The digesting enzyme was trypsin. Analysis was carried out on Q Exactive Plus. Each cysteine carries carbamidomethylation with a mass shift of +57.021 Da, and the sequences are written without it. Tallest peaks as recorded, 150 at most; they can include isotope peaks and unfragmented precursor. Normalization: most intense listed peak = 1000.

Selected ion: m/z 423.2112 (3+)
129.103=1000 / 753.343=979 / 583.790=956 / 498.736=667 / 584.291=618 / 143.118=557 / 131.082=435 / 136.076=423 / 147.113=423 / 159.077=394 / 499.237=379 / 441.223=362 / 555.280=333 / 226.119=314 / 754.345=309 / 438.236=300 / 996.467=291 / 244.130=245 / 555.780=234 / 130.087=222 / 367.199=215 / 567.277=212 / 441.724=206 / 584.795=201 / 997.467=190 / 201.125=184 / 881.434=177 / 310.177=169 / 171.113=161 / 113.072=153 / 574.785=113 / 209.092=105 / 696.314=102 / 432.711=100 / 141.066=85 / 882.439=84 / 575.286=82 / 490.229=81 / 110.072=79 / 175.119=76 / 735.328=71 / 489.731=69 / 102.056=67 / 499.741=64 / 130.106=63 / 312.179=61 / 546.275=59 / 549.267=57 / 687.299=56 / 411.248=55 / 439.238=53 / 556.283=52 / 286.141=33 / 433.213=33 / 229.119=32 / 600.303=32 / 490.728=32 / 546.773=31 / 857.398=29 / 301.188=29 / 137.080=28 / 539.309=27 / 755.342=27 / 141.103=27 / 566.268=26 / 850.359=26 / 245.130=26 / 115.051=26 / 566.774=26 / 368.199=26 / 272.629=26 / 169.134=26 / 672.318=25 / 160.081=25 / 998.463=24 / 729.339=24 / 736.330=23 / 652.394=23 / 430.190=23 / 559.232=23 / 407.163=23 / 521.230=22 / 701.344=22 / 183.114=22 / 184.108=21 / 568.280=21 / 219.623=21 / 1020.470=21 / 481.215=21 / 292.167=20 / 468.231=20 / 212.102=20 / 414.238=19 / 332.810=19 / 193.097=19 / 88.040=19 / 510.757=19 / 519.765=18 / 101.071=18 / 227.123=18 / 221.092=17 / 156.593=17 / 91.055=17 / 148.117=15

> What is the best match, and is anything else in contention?
TGIDKGEEAGYK
How sure: near certain

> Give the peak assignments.
88.04 [immonium D]; 102.06 [immonium E]; 129.10 [y1-H2O]; 130.09 [y1-NH3]; 130.11 [y1-H2O 13C]; 131.08 [a2]; 136.08 [immonium Y]; 137.08 [immonium Y 13C]; 141.07 [b2-H2O]; 143.12 [int GI-CO]; 147.11 [y1]; 148.12 [y1 13C]; 159.08 [b2]; 160.08 [b2 13C]; 171.11 [int GI]; 193.10 [int GY-CO]; 201.13 [int ID-CO]; 219.62 [y4++]; 221.09 [int GY]; 229.12 [int ID]; 244.13 [int DK]; 286.14 [int GID]; 292.17 [y2-H2O]; 310.18 [y2]; 367.20 [y3]; 368.20 [y3 13C]; 414.24 [int GIDK]; 432.71 [y8-NH3++]; 433.21 [y8-NH3++ 13C]; 438.24 [y4]; 439.24 [y4 13C]; 441.22 [y8++]; 441.72 [y8++ 13C]; 489.73 [y9-H2O++]; 490.23 [y9-H2O++ 13C]; 490.73 [y9-H2O++ 13C2]; 498.74 [y9++]; 499.24 [y9++ 13C]; 499.74 [y9++ 13C2]; 546.28 [y10-H2O++]; 546.77 [y10-H2O++ 13C]; 549.27 [y5-H2O]; 555.28 [y10++]; 555.78 [y10++ 13C]; 556.28 [y10++ 13C2]; 567.28 [y5]; 568.28 [y5 13C]; 574.79 [y11-H2O++]; 575.29 [y11-H2O++ 13C]; 583.79 [y11++]; 584.29 [y11++ 13C]; 584.80 [y11++ 13C2]; 701.34 [b7]; 735.33 [y7-H2O]; 736.33 [y7-H2O 13C]; 753.34 [y7]; 754.35 [y7 13C]; 755.34 [y7 13C2]; 881.43 [y8]; 882.44 [y8 13C]; 996.47 [y9]; 997.47 [y9 13C]; 998.46 [y9 13C2]